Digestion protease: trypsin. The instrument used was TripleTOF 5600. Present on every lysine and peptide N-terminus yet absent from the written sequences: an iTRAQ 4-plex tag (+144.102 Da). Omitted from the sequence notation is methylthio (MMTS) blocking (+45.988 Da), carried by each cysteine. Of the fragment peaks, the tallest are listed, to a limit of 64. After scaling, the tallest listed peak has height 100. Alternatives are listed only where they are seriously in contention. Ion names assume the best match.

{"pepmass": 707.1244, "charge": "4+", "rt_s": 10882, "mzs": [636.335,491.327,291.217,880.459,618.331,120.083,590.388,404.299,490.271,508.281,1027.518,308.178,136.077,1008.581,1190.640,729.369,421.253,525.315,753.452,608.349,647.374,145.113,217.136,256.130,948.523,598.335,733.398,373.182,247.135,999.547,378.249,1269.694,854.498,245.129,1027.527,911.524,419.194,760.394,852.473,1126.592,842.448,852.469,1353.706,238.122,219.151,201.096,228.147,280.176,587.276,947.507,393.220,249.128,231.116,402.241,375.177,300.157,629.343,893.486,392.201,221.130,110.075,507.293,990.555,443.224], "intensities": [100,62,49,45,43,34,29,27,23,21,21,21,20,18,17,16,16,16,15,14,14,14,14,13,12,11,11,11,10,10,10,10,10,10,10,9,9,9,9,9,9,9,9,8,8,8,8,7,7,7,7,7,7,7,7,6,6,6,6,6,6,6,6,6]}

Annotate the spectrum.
{"636.335": "b4+", "491.327": "y3+", "291.217": "y1+", "880.459": "b6+", "618.331": "b4-H2O+", "120.083": "imm F", "590.388": "y4+", "404.299": "y2+", "490.271": "b3-H2O+", "508.281": "b3+", "308.178": "b1+", "136.077": "imm Y", "1008.581": "y8+", "421.253": "b2+", "753.452": "y5+", "608.349": "a4+", "733.398": "b5+", "373.182": "QPF internal", "854.498": "y6+", "245.129": "PF internal", "1027.527": "b7+", "911.524": "y7+", "1126.592": "b8+", "852.469": "a6+", "280.176": "a1+", "990.555": "y8-H2O+"}

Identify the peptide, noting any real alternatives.
1. YLSQPFFVAEVFTGSPGTYVSLK (near certain)

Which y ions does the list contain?
y1, y2, y3, y4, y5, y6, y7 and y8.

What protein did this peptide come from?
ATP synthase subunit beta (atpD, A0A2W1K1F3), residues 406 to 428.